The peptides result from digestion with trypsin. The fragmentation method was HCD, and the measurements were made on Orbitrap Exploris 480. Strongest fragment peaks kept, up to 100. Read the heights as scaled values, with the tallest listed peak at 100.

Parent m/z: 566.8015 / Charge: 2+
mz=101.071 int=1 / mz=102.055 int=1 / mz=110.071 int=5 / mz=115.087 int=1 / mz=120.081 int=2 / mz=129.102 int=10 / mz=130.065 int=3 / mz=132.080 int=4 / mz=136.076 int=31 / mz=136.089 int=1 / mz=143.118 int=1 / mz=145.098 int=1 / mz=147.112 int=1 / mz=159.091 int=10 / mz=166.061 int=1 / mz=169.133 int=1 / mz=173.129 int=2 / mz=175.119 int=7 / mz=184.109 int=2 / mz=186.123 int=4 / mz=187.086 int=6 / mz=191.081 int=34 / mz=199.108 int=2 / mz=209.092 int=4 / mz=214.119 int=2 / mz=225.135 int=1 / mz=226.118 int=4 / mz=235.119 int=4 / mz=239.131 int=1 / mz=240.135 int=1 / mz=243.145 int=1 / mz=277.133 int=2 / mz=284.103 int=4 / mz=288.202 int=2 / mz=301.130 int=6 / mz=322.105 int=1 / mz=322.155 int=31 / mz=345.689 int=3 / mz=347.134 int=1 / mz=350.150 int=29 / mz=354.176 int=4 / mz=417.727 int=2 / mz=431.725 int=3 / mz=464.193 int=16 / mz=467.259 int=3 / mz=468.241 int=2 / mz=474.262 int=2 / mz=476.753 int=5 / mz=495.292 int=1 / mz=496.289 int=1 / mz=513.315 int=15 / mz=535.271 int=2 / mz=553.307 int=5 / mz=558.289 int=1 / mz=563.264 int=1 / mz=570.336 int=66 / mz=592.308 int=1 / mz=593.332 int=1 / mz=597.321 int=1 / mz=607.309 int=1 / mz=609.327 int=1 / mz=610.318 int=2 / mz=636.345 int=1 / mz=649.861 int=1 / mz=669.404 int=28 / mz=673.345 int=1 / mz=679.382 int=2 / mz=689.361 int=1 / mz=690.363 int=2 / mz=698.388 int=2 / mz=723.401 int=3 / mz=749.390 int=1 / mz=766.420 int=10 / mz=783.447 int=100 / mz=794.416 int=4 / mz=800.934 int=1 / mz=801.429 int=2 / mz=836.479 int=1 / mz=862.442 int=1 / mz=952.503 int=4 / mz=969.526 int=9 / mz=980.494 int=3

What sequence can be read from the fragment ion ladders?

With a charge of 2+, the precursor at m/z 566.8015 amounts to 1131.588 Da as a neutral molecule.

With water plus a proton (19.018) as the starting point, the y ladder from the C-terminus reads:
y1 175.119: +156.101 = R
y2 288.202: +113.083 = L/I
y4 513.315: +225.113 = a gap consistent with P + Q
y5 570.336: +57.021 = G
y6 669.404: +99.068 = V
y7 783.447: +114.043 = N
y8 969.526: +186.079 = W
Taking the last y ion from MH+ leaves 163.07 = Y

b series | from N-terminus | start H+ (1.007):
b2 350.150: +349.143 = a gap consistent with W + Y
b3 464.193: +114.043 = N
b4 563.264: +99.071 = V

These singly charged ions give only part of the sequence: YWNVG[225.113]LR. Any L could be I.

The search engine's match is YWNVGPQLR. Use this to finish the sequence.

The gap of 225.113 is PQ, calculated 225.111.
Its calculated mass is 1131.583 Da, and the precursor gives 1131.588.

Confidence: 99%
Marked peaks: Q immonium 101.071, Y immonium 136.076, W immonium 159.091, y1+ 175.119, int(NV-CO) 186.123, int(NV) 214.119, int(PQ) 226.118, y2+ 288.202, int(WN) 301.130, a2+ 322.155, b2+ 350.150, b3+ 464.193, y8-NH3++ 476.753, y4-NH3+ 496.289, y4+ 513.315, y5-NH3+ 553.307, prec-NH3++ 558.289, b4+ 563.264, y5+ 570.336, y6+ 669.404, y7-NH3+ 766.420, y7+ 783.447, y8-NH3+ 952.503, y8+ 969.526